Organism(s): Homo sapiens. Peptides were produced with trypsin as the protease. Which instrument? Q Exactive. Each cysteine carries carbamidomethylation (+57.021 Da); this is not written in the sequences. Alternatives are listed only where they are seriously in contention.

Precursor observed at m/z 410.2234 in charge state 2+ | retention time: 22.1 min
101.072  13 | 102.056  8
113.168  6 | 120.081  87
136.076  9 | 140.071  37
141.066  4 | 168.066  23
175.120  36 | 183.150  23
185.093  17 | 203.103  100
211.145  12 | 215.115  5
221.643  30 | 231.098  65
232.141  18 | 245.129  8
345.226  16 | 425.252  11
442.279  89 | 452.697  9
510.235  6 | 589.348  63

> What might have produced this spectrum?
* TEFPLGR (99%)

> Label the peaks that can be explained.
y1 = 175.120, y2 = 232.141, y3 = 345.226, y4 = 442.279, y4++ = 221.643, y5 = 589.348, b2 = 231.098, y2-NH3 = 215.115, y4-NH3 = 425.252, a2 = 203.103, PL-CO internal = 183.150, PL internal = 211.145, FP internal = 245.129, E immonium = 102.056, F immonium = 120.081

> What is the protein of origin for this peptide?
Matrilin-4 (MATN4, O95460), residues 436 to 442.